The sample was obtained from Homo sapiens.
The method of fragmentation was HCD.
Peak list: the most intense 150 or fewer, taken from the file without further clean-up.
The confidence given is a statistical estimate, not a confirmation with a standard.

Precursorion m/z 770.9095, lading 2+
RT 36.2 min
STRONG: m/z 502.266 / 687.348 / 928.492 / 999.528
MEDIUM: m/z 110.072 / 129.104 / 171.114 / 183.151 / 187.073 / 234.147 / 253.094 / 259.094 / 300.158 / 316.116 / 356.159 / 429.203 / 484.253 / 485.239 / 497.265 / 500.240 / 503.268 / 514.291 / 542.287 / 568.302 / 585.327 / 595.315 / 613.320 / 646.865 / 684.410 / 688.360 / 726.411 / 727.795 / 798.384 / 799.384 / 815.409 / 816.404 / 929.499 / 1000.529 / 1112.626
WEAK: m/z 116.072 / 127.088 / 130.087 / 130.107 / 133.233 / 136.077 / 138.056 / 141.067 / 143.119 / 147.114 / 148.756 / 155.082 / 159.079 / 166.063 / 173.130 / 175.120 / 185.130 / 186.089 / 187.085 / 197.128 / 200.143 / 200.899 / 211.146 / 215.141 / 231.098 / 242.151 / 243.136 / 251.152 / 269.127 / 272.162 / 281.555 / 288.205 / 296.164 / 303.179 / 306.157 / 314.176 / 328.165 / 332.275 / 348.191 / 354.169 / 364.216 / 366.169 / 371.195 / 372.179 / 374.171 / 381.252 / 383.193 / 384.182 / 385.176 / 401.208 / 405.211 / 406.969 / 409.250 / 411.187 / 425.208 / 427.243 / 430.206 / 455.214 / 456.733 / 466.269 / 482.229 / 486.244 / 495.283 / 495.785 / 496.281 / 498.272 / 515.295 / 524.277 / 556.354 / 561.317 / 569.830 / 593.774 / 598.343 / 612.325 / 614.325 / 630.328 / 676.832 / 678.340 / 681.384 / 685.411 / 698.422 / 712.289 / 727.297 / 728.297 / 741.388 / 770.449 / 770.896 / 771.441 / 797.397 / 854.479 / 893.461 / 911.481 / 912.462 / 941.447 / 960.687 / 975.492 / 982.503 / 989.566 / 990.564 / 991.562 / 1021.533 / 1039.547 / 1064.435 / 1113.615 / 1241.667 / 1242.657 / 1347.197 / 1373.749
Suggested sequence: LGEELALQGQPGNSK
Chance of being right: 99%
Modified residues: none; Formula: C65H109N19O24; Calculated monoisotopic mass: 1539.7893 Da; Precursor mass error: +9.8 ppm; Backbone bonds with an ion: 13 of 14; Protein's organism: Homo sapiens; Neutral mass: 1539.804 Da
Peaks accounted for: y(1) 147.11; y(2) 234.15; y(3) 348.19; y(4) 405.21; y(5) 502.27; y(6) 630.33; y(7) 687.35; y(8) 815.41; y(9) 928.49; y(10) 999.53; y(11) 1112.63; y(12) 1241.67; b(2) 171.11; b(3) 300.16; b(4) 429.20; b(5) 542.29; b(6) 613.32; b(7) 726.41; b(10) 1039.55; y(1)-H2O 129.10; y(1)-NH3 130.09; y(5)-H2O 484.25; y(5)-NH3 485.24; y(8)-H2O 797.40; y(8)-NH3 798.38; y(10)-NH3 982.50; y(12)-H2O++ 612.33; b(4)-H2O 411.19; b(5)-H2O 524.28; b(6)-H2O 595.32; b(10)-H2O 1021.53; a(2) 143.12; a(3) 272.16; a(4) 401.21; a(5) 514.29; a(6) 585.33; int PG-CO 127.09; int PG 155.08; int GE-CO 159.08; int LA 185.13; int QG 186.09; int GE 187.07; int EL-CO 215.14; int EE-CO 231.10; int LQ 242.15; int EL 243.14; int EE 259.09; int PGN 269.13; int ELA-H2O 296.16; int ELA 314.18; int GEE 316.12; int EEL-H2O 354.17; int PGNS 356.16; int EEL 372.18; y(1)-H2O iso1 130.11; b(4) iso1 430.21; y(5)-NH3 iso1 486.24; y(5) iso1 503.27; a(5) iso1 515.30; b(6) iso1 614.33; y(8)-NH3 iso1 799.38; y(9) iso1 929.50; y(10) iso1 1000.53